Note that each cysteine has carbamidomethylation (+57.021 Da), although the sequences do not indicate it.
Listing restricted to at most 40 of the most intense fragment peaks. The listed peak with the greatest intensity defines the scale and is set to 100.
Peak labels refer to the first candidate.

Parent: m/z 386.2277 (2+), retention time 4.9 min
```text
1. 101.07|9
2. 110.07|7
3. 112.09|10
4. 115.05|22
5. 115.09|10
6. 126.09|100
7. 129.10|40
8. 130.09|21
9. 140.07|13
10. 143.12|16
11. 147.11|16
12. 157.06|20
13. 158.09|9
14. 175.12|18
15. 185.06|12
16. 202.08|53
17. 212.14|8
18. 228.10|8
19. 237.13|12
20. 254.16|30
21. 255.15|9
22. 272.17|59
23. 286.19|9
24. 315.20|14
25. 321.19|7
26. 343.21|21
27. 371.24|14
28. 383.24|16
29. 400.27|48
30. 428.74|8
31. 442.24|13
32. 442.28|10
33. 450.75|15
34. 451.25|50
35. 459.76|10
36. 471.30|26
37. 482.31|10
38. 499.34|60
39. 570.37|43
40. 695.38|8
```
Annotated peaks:
499.34,y4+
202.08,b2+
570.37,y5+
129.10,y1-H2O+
130.09,y1-NH3+
147.11,y1+
185.06,b2-NH3+
112.09,imm R-NH3
482.31,y4-NH3+
Putative peptide: SNAPRVK
Conf.: 0.98
Modifications: none | Elemental formula: C32H58N12O10 | Theoretical neutral mass: 770.4399 Da | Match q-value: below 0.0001 | From protein: Glutamate dehydrogenase 1, mitochondrial (Glud1, P26443) | Precursor neutral mass: 770.441 Da | Stretches of unproven order: S1-N2, P4-V6

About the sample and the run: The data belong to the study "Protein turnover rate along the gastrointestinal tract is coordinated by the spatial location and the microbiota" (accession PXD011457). The material is from Mus musculus. Sample details: fraction: SAX fraction pH 11. The proteins had been digested by trypsin. Fragmentation | HCD.